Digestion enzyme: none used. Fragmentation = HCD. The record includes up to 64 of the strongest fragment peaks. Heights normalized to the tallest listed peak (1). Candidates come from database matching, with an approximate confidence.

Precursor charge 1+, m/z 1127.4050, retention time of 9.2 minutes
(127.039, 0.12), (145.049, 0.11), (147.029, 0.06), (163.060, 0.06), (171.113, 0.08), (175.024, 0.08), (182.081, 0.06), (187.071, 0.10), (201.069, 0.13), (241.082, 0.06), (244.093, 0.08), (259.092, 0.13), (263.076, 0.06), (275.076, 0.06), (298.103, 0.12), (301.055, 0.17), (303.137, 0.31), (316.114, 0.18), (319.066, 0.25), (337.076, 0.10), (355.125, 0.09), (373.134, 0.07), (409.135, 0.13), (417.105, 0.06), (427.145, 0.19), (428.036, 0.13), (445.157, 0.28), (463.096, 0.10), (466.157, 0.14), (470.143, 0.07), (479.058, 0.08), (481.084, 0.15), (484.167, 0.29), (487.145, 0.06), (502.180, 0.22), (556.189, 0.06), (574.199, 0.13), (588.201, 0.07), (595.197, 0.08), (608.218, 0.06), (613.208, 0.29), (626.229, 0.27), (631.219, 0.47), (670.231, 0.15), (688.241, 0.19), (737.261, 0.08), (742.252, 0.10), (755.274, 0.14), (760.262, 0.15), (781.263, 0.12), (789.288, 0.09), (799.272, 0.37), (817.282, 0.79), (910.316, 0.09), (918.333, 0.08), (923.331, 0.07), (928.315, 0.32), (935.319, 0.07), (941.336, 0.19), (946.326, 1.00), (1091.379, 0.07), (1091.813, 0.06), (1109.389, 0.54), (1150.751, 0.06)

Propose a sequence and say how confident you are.
GEGEEEGEEY (firm)

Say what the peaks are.
- y(1), 182.081
- b(2), 187.071
- int(EE-H2O), 241.082
- b(3), 244.093
- int(EE), 259.092
- int(EGE-H2O), 298.103
- int(EGE), 316.114
- b(4), 373.134
- int(EGEE), 445.157
- b(5)-H2O, 484.167
- b(5), 502.180
- y(5)-H2O, 608.218
- b(6)-H2O, 613.208
- y(5), 626.229
- b(6), 631.219
- b(7)-H2O, 670.231
- b(7), 688.241
- y(6)-H2O, 737.261
- y(6), 755.274
- a(8), 789.288
- b(8)-H2O, 799.272
- b(8), 817.282
- a(9), 918.333
- y(8)-H2O, 923.331
- b(9)-H2O, 928.315
- y(8), 941.336
- b(9), 946.326
- precursor-H2O, 1109.389

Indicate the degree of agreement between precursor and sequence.
From the calculated m/z, 1127.4011, an error of +3.4 ppm follows.